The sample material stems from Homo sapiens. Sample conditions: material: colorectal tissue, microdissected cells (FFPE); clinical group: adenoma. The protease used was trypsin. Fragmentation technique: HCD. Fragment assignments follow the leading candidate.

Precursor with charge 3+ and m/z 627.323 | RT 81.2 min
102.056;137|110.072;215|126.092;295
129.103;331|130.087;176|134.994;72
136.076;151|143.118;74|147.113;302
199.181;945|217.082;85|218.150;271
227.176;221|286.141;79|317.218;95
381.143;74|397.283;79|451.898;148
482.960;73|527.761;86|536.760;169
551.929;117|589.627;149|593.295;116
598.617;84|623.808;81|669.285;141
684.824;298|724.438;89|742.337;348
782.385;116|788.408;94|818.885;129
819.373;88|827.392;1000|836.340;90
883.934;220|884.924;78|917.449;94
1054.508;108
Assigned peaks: {"y1 +K": 147.113, "y2 +A": 218.150, "y3 +V": 317.218, "y7": 788.408, "y8 +E": 917.449, "y9 +H": 1054.508, "y9^2": 527.761, "y12^2 +GEQ": 684.824, "y13^2 +D": 742.337, "y14^2 +K[Acetyl]": 827.392, "y14^3": 551.929, "y15^2 +I": 883.934, "y15^3": 589.627, "b2 +II": 227.176, "b3 +K[Acetyl]": 397.283, "y1-H2O": 129.103, "y1-NH3": 130.087, "y14-NH3^2": 818.885, "a2": 199.181, "int. K[Acetyl]D": 286.141, "immonium E": 102.056, "immonium H": 110.072, "immonium K(ac)-NH3": 126.092, "immonium K(ac)": 143.118}
Best match: IIK[Acetyl]DGEQHEDLNEVAK 0.90; alternatively [Acetyl]-IIKDGEQHEDLNEVAK 0.05
The fragments leave the site open.
Molecular formula: C80H130N22O30
Calculated mass: 1878.9323 Da
Intensity explained: 78%
Organism: Homo sapiens
Measured neutral mass: 1878.947 Da